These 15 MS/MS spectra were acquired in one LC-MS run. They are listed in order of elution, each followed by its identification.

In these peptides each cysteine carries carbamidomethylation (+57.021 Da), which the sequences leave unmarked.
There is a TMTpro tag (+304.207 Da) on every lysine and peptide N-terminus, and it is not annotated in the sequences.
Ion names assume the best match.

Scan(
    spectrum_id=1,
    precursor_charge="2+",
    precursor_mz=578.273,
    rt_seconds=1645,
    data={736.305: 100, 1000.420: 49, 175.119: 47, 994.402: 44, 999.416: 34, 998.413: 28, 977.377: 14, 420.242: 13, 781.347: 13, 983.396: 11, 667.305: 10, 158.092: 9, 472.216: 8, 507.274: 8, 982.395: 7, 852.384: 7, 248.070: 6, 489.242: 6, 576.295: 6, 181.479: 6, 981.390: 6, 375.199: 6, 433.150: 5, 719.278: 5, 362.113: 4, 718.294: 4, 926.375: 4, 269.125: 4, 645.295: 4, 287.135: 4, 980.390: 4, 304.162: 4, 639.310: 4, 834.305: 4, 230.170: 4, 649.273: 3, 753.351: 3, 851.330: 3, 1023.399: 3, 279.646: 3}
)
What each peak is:
ion	m/z
y1 +R	175.119
y2 +E	304.162
y3 +A	375.199
y4 +N	489.242
y5 +C	649.273
y6 +S	736.305
b1 +D	420.242
b2 +S	507.274
b3 +C	667.305
b4 +N	781.347
b5 +A	852.384
y1-NH3	158.092
y2-NH3	287.135
y4-NH3	472.216
y6-H2O	718.294
y6-NH3	719.278
a3	639.310
a4	753.351
int SC	248.070
int SCN	362.113
int SCNA	433.150
Ranked matches:
1) DSCNAER, 99%
Source protein: Rab-3A-interacting protein (Rab3ip, Q68EF0)

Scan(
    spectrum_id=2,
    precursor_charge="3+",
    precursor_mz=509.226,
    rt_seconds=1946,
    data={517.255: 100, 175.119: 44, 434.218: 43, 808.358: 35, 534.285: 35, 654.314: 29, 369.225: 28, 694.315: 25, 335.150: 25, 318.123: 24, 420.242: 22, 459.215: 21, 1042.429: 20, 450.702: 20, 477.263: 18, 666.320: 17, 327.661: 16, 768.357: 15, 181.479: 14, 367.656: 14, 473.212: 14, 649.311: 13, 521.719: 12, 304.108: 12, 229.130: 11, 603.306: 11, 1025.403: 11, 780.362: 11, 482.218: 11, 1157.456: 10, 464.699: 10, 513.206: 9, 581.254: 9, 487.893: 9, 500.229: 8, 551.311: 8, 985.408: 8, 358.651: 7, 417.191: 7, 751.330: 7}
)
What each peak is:
ion	m/z
y1 +R	175.119
y2 +C	335.150
y3 +V	434.218
y4 +M(ox)	581.254
b1 +D	420.242
b2 +G	477.263
b3 +G	534.285
b4 +C	694.315
b5 +N	808.358
b6^2 +H	473.212
y2-NH3	318.123
y3-NH3	417.191
y4-CH4SO	517.255
y5-CH4SO	654.314
y6-CH4SO	768.357
y8-CH4SO	985.408
y9-CH4SO	1042.429
b6-NH3^2	464.699
a4	666.320
a5	780.362
precursor-CH4SO^3	487.893
Ranked matches:
1) DGGCNHM(ox)VCR, 99%

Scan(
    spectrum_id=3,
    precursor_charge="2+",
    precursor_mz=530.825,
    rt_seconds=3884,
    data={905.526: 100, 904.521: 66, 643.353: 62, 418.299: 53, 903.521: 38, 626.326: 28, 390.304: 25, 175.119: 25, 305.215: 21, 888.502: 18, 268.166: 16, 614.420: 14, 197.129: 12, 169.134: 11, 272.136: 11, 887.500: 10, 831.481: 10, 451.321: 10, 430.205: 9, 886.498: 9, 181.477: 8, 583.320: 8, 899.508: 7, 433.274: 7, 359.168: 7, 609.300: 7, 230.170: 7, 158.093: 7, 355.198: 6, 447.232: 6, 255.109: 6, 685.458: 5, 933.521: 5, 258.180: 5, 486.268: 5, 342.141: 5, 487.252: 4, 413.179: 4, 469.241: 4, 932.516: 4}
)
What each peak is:
ion	m/z
y1 +R	175.119
y4 +ASN	447.232
y6 +PV	643.353
b1 +I	418.299
b3 +PV	614.420
b4 +A	685.458
y1-NH3	158.093
y2-NH3	272.136
y3-NH3	359.168
y4-NH3	430.205
y6-NH3	626.326
a1	390.304
int PVA	268.166
int PVAS	355.198
int PVASN	469.241
intact tag	305.215
Ranked matches:
1) IPVASNR, 99%
Source protein: Transmembrane protein 132B (Tmem132b, F7BAB2)

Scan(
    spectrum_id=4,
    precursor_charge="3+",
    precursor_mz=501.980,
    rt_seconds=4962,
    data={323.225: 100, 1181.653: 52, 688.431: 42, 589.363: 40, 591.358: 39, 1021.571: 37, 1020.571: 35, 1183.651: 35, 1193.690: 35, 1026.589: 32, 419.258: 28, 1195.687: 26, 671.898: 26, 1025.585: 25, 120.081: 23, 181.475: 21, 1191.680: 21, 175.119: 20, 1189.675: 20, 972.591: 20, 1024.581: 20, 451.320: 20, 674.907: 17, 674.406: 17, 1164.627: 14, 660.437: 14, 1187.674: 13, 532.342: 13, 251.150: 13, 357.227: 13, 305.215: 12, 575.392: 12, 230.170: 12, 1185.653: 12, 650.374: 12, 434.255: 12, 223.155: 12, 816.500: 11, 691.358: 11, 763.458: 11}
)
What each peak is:
ion	m/z
y1 +R	175.119
y5	589.363
y8 +RQV	972.591
b2 +VQ	532.342
b3 +R	688.431
b4 +Q	816.500
a3	660.437
intact tag	305.215
Ranked matches:
1) VQRQVTSLLR, 95%

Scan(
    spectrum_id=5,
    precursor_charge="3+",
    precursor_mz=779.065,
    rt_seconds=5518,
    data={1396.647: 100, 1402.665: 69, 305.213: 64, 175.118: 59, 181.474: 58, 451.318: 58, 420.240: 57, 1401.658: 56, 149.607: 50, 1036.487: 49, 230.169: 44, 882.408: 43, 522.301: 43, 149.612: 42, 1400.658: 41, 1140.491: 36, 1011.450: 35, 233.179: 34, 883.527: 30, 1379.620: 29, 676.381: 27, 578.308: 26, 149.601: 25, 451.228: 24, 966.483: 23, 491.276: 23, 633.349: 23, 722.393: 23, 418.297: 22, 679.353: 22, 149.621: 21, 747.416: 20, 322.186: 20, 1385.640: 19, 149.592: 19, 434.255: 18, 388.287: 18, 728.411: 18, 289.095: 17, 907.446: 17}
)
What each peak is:
ion	m/z
y1 +K	451.318
y4 +EFR	883.527
b1 +D	420.240
b2 +A	491.276
b3 +S	578.308
b4 +T	679.353
intact tag	305.213
Ranked matches:
1) DASTCQEQLDEFRK, 90%
Source protein: Microtubule-actin cross-linking factor 1, isoforms 1/2/3/4 (Macf1, Q9QXZ0)

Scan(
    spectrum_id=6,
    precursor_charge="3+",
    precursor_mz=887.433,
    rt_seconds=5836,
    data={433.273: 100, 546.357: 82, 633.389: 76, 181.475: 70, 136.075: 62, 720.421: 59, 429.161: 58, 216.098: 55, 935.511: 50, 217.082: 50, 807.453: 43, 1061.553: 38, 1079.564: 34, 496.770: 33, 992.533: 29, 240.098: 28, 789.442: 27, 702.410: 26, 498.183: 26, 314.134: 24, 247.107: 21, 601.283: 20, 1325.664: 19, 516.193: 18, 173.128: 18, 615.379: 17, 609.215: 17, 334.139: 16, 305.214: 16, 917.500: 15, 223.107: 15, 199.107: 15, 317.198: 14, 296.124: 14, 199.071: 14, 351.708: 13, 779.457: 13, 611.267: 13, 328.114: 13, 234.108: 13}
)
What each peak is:
ion	m/z
y2 +QS	234.108
b1 +Q	433.273
b2 +L	546.357
b3 +S	633.389
b4 +S	720.421
b5 +S	807.453
b6 +Q	935.511
b7 +G	992.533
b8 +S	1079.564
y2-H2O	216.098
y2-NH3	217.082
b3-H2O	615.379
b4-H2O	702.410
b5-H2O	789.442
b6-H2O	917.500
b8-H2O	1061.553
b10-H2O	1325.664
a5	779.457
int PT	199.107
int PTD-H2O	296.124
int PTD	314.134
int PTDD	429.161
int PTDDS	516.193
immonium Y	136.075
intact tag	305.214
Ranked matches:
1) QLSSSQGSYTVVQPTDDSLEQS, 90%
Source protein: FERM domain-containing protein 8 (Frmd8, Q3UFK8)

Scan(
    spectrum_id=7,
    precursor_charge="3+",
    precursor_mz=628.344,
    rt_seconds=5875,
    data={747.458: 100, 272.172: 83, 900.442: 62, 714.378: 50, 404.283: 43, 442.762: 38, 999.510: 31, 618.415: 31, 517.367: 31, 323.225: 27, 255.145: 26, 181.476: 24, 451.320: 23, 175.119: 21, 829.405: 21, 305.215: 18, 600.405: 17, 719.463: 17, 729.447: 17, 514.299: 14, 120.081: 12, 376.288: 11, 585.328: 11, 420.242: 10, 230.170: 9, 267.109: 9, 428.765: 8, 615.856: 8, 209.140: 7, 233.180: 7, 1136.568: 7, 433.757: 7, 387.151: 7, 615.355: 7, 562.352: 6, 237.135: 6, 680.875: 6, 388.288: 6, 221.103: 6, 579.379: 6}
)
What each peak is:
ion	m/z
y1 +R	175.119
y2 +P	272.172
y4 +LE	514.299
y6 +AE	714.378
y7 +D	829.405
y8 +A	900.442
y9 +V	999.510
y10 +H	1136.568
b1 +V	404.283
b2 +L	517.367
b3 +T	618.415
b4 +E	747.458
b5^2 +H	442.762
b8^2 +VAD	585.328
y2-NH3	255.145
b3-H2O	600.405
b4-H2O	729.447
b5-H2O^2	433.757
a1	376.288
a4	719.463
int HV-CO	209.140
int HV	237.135
int EH	267.109
int ADAE	387.151
intact tag	305.215
Ranked matches:
1) VLTEHVADAELEPR, 99%
Source protein: 5-hydroxymethyl-dUMP N-hydrolase (Dnph1, Q80VJ3)

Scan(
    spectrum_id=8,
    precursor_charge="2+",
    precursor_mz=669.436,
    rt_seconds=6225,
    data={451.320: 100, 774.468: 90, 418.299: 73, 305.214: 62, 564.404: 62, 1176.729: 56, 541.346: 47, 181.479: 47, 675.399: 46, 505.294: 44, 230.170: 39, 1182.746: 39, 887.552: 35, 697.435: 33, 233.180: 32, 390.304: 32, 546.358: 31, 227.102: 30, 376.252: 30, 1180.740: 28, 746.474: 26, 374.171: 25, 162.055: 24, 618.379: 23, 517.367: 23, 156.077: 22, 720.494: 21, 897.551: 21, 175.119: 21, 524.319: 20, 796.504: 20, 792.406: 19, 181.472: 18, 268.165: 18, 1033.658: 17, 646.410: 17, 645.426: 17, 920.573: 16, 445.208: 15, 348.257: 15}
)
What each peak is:
ion	m/z
y1 +K	451.320
y2 +L	564.404
y4 +GV	720.494
b1 +A	376.252
b2 +E	505.294
b3 +L	618.379
b4 +G	675.399
b5 +V	774.468
b6 +L	887.552
a1	348.257
a5	746.474
intact tag	305.214
Ranked matches:
1) AELGVLK, 99%

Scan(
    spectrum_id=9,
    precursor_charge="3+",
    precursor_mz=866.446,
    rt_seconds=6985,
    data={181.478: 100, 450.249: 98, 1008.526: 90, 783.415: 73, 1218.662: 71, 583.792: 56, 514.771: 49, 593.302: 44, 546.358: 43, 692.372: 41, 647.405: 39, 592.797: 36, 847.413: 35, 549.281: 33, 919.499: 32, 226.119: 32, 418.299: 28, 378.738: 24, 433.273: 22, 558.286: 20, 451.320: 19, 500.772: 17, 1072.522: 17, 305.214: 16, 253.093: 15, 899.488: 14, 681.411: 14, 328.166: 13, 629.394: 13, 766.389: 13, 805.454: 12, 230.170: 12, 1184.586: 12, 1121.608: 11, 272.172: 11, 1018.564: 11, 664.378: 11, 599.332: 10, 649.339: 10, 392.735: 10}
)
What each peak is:
ion	m/z
y2 +PR	272.172
y7	847.413
y9 +PQ	1072.522
y10^2 +L	593.302
b1 +L	418.299
b2 +Q	546.358
b3 +T	647.405
b4^2 +H	392.735
b5 +D	899.488
b5^2	450.249
b6^2 +E	514.771
b7^2 +S	558.286
y5-CH4SO	599.332
y7-CH4SO	783.415
y9-CH4SO	1008.526
y10-CH4SO	1121.608
y11-CH4SO	1218.662
b3-H2O	629.394
b7-H2O^2	549.281
b8-H2O	1184.586
b8-H2O^2	592.797
b9-H2O^2	649.339
int PQ	226.119
int HD	253.093
intact tag	305.214
Ranked matches:
1) LQTHDESSLPLPQPSPFM(ox)PR, 99%
Likely also present: QCVINVPSLCGMDHTEK, charge 3, m/z 866.11; its peaks: y1 451.320, y3 681.411, b3 692.372, b4 805.454, b5 919.499, b6 1018.564

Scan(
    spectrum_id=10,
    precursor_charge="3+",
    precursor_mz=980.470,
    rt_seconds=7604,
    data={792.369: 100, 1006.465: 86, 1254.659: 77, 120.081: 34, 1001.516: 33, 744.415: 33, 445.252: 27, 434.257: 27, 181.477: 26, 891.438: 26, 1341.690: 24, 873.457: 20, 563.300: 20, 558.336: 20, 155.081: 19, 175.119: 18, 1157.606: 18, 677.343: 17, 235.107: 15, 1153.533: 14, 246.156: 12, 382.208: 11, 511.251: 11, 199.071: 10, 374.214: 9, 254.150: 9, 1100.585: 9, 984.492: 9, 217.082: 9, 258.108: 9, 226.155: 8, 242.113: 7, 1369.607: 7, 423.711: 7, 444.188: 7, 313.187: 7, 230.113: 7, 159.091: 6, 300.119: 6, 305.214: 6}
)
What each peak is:
ion	m/z
y1 +R	175.119
y2 +A	246.156
y3 +Q	374.214
y4 +A	445.252
y5 +L	558.336
y6 +W	744.415
y7 +E	873.457
y8 +Q	1001.516
y9 +V	1100.585
y10 +G	1157.606
y11 +P	1254.659
y12 +S	1341.690
b1 +E	434.257
b2 +E	563.300
b3 +N	677.343
b4 +D	792.369
b5 +V	891.438
b6 +D	1006.465
b7 +F	1153.533
b9 +TD	1369.607
y8-NH3	984.492
int PG	155.081
int TD-H2O	199.071
int TD	217.082
int TQ	230.113
int SPG	242.113
int PGV	254.150
int QE	258.108
int LAQ	313.187
int PGVQ	382.208
int QEW	444.188
int PGVQE	511.251
immonium F	120.081
immonium W	159.091
intact tag	305.214
Ranked matches:
1) EENDVDFTDTQSPGVQEWLAQAR, 99%
Source protein: Nesprin-1 (Syne1, Q6ZWR6)

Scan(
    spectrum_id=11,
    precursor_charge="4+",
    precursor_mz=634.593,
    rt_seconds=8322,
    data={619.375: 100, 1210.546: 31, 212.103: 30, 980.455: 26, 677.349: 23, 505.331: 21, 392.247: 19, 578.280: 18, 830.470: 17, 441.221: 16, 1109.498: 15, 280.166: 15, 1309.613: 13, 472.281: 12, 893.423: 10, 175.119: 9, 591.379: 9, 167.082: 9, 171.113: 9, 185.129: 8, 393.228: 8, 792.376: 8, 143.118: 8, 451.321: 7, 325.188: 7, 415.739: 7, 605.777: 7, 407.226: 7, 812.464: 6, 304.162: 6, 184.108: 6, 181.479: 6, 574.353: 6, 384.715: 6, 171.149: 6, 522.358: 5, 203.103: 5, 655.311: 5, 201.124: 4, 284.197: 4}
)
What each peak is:
ion	m/z
y1 +R	175.119
y2 +E	304.162
y3 +H	441.221
y4 +H	578.280
y5 +V	677.349
y6 +D	792.376
y7 +T	893.423
y8 +S	980.455
y9 +E	1109.498
y10 +T	1210.546
y10^2	605.777
y11 +V	1309.613
y11^2	655.311
b1 +S	392.247
b2 +L	505.331
b3 +N	619.375
b5 +PN	830.470
b5-H2O	812.464
a3	591.379
int AV-CO	143.118
int AV	171.113
int NP-CO	184.108
int LA	185.129
int VT	201.124
int NP	212.103
int LAV	284.197
int LNP	325.188
Ranked matches:
1) SLNPNLLAVVTESTDVHHER, 99%
Source protein: ER membrane protein complex subunit 1 (Emc1, Q8C7X2)

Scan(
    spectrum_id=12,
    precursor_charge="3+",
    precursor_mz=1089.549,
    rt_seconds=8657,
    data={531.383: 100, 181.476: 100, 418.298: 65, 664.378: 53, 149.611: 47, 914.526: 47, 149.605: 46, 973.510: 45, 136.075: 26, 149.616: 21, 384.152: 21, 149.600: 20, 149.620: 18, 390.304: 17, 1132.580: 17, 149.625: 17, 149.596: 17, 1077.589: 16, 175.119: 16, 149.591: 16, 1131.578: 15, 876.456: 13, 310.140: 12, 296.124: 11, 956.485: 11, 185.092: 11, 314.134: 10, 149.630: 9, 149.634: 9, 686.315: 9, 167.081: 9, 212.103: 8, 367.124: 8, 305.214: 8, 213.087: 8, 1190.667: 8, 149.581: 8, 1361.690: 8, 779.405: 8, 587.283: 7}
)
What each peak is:
ion	m/z
y1 +R	175.119
y6	664.378
y7 +D	779.405
y8 +P	876.456
y9 +P	973.510
y11 +GT	1131.578
b1 +L	418.298
b2 +L	531.383
b6	914.526
b7 +Y	1077.589
b8 +L	1190.667
y9-NH3	956.485
a1	390.304
int SP-H2O	167.081
int SP	185.092
int PN	212.103
int PD	213.087
int PSE-H2O	296.124
int PPD	310.140
int PSE	314.134
int PNGD	384.152
immonium Y	136.075
intact tag	305.214
y11+i	1132.580
Ranked matches:
1) LLPNGDYLNMSPSEAGTAGTPPDFSAALR, 90%
Source protein: Insulin receptor substrate 2 (Irs2, P81122)

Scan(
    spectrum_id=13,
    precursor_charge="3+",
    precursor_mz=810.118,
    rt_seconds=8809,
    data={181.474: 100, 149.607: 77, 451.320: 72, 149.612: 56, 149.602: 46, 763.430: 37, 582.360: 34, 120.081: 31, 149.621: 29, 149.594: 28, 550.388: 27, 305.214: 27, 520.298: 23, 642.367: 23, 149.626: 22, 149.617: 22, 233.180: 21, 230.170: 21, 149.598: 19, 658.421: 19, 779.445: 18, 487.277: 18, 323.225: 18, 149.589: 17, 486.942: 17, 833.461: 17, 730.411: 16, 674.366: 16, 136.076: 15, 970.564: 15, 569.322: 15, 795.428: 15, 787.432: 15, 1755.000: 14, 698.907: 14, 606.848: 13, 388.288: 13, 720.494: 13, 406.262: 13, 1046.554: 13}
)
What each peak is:
ion	m/z
y1 +K	451.320
y2 +M	582.360
b1 +T	406.262
b9^2	674.366
b11^2 +IE	795.428
b3-NH3	658.421
b6-CH4SO	970.564
intact tag	305.214
Ranked matches:
1) TIRPM(ox)DIEAIEASVMK, 90%
Source protein: Pyruvate dehydrogenase E1 component subunit beta, mitochondrial (Pdhb, Q9D051)

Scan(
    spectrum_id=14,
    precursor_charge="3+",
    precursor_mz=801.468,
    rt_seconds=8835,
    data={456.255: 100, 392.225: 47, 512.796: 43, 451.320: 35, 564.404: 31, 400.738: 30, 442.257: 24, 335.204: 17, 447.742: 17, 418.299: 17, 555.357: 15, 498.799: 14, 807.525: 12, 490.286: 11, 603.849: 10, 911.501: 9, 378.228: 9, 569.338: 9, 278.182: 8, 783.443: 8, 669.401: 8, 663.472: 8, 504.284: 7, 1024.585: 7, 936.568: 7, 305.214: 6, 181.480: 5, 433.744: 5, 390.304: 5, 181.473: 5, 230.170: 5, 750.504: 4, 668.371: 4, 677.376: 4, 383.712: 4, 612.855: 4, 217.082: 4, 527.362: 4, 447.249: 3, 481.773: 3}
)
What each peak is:
ion	m/z
y1 +K	451.320
y2 +I	564.404
y3 +V	663.472
y4 +S	750.504
y5 +G	807.525
y6 +E	936.568
b1 +L	418.299
b2 +H	555.357
b2^2	278.182
b3 +N	669.401
b3^2	335.204
b4 +N	783.443
b4^2	392.225
b5 +Q	911.501
b5^2	456.255
b6 +L	1024.585
b6^2	512.796
b7^2 +I	569.338
b8^2 +S	612.855
b9^2 +E	677.376
b4-NH3^2	383.712
b5-H2O^2	447.249
b5-NH3^2	447.742
b6-NH3^2	504.284
b8-H2O^2	603.849
b9-H2O^2	668.371
a1	390.304
a2	527.362
int SE	217.082
intact tag	305.214
Ranked matches:
1) LHNNQLISELEGSVIK, 99%
Source protein: Cytospin-B (Specc1, Q5SXY1)

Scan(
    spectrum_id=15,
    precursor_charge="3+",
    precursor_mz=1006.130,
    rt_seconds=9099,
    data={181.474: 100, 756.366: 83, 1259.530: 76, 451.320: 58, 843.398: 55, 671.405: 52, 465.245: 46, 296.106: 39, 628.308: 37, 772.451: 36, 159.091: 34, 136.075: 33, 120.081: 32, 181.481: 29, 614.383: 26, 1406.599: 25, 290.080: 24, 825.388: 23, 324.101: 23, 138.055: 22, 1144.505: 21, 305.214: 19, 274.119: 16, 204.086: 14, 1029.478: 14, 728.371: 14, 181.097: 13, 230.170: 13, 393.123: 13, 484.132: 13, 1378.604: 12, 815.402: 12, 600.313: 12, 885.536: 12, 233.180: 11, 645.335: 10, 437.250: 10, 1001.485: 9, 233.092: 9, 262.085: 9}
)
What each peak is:
ion	m/z
y1 +K	451.320
y2 +Y	614.383
y3 +G	671.405
y4 +T	772.451
y5 +L	885.536
b1 +C	465.245
b2 +Y	628.308
b3 +Q	756.366
b4 +S	843.398
b5 +W	1029.478
b6 +D	1144.505
b7 +D	1259.530
b8 +F	1406.599
b4-H2O	825.388
a1	437.250
a2	600.313
a3	728.371
a4	815.402
a5	1001.485
a8	1378.604
int CE-CO	262.085
int SW	274.119
int CE	290.080
int CY-CO	296.106
int CY	324.101
int CYC	484.132
immonium F	120.081
immonium Y	136.075
immonium W	159.091
intact tag	305.214
Ranked matches:
1) CYQSWDDFICYCELTGYK, 99%

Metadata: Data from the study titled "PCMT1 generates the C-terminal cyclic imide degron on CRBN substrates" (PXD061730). Species listed for the study: Homo sapiens and Mus musculus. The study tests whether the enzyme PCMT1 forms the C-terminal cyclic imide degron recognised by cereblon (CRBN), and how PCMT1 and CRBN regulate substrates such as GLUL and PPA1. The deposited runs are high-pH fractions of one TMT-multiplexed proteome of hippocampus from wild-type and Crbn knockout mice, with 4 mice per genotype. Proteolysis was carried out with trypsin. The measurements used Orbitrap Eclipse as the mass spectrometer and HCD for fragmentation.